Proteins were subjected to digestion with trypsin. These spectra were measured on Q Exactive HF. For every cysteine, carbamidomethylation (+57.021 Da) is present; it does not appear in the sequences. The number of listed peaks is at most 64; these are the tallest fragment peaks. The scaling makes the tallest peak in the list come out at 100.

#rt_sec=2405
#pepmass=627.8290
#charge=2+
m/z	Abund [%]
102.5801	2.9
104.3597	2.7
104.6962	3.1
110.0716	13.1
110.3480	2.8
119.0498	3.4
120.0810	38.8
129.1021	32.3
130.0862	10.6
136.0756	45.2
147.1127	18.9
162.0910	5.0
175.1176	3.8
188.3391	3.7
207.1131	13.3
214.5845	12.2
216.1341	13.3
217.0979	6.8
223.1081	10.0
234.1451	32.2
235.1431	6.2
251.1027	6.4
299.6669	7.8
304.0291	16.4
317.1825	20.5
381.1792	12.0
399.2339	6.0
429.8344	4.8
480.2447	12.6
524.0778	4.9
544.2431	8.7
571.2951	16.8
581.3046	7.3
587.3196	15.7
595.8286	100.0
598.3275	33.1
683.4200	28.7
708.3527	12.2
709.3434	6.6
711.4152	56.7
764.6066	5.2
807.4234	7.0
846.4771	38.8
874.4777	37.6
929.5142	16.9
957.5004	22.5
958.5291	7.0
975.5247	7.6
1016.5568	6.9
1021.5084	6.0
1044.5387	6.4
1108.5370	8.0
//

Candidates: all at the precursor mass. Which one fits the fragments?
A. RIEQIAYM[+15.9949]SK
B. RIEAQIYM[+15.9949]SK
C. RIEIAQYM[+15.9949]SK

It's B: RIEAQIYM[+15.9949]SK. Matched b and y ions by option: 9 for A, 11 for B and 9 for C.

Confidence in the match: near certain, 99%
Peak labels: 129.1021: y1-18, 130.0862: y1-17, 136.0756: imm Y, 147.1127: y1, 216.1341: y2-18, 234.1451: y2, 299.6669: b5^2, 317.1825: y3-64, 381.1792: y3, 399.2339: b3, 480.2447: y4-64, 544.2431: y4, 581.3046: b5-17, 595.8286: p-64^2, 598.3275: b5, 683.4200: a6, 711.4152: b6, 846.4771: a7, 874.4777: b7, 1021.5084: b8, 1044.5387: b9-64, 1108.5370: b9